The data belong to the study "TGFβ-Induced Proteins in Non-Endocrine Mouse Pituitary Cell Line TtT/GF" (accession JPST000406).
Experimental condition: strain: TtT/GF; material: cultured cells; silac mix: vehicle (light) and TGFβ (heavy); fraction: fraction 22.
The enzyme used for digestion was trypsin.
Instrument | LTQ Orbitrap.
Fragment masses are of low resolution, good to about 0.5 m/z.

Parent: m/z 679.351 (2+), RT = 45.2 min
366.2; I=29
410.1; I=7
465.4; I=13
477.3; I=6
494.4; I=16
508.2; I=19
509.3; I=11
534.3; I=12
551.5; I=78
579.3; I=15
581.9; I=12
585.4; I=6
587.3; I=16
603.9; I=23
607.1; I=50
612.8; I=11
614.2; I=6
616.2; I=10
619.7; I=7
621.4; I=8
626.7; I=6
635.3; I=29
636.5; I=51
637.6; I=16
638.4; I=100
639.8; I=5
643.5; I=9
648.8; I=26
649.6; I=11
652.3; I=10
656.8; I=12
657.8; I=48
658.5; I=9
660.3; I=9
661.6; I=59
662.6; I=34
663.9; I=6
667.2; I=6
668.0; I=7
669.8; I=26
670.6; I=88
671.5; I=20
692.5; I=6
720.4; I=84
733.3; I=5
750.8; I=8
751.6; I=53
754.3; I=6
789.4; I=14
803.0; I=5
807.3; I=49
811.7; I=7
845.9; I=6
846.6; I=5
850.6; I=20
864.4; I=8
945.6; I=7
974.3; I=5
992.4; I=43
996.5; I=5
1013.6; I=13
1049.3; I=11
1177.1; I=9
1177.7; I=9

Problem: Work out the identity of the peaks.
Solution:
y3 366.2
y4-17 477.3
y4 494.4
b4 508.2
y5-17 534.3
y5 551.5
a5 579.3
y10(2+) 587.3
b5 607.1
y6 638.4
p-18(2+) 670.6
b6 720.4
y7-18 733.3
y7 751.6
b7-18 789.4
b7 807.3
b8-18 846.6
y8 850.6
b8 864.4
b9 992.4
y9-17 996.5
y9 1013.6
b10 1049.3
b11 1177.7

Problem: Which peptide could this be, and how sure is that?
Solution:
1. ALC(cam)YVISGQGQR(+6) - 99%